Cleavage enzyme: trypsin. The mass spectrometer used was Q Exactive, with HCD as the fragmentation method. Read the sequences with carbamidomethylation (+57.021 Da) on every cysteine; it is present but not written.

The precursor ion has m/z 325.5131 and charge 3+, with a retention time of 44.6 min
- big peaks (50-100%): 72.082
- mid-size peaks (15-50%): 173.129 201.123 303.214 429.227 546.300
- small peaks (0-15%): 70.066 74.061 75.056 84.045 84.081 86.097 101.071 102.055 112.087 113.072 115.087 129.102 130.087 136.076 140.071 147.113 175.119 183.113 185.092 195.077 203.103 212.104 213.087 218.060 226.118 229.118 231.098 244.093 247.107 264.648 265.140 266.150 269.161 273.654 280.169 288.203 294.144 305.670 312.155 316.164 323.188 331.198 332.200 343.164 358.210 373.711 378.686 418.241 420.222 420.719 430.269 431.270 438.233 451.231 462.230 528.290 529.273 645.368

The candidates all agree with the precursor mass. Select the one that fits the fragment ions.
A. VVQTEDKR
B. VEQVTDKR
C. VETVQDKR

C, namely VETVQDKR. Counting the matched b and y ions gives 4 for A, 6 for B and 10 for C.

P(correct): 99%
Explained peaks:
175.119: y1
303.214: y2
418.241: y3
546.300: y4
273.654: y4++
645.368: y5
323.188: y5++
373.711: y6++
438.233: y7++
229.118: b2
528.290: y4-H2O
529.273: y4-NH3
264.648: y4-H2O++
265.140: y4-NH3++
312.155: b3-H2O
201.123: a2
203.103: internal ET-CO
213.087: internal ET-H2O
231.098: internal ET
244.093: internal QD
343.164: internal VQD
72.082: immonium V
74.061: immonium T
84.045: immonium E-H2O
84.081: immonium K-NH3
101.071: immonium Q
102.055: immonium E
112.087: immonium R-NH3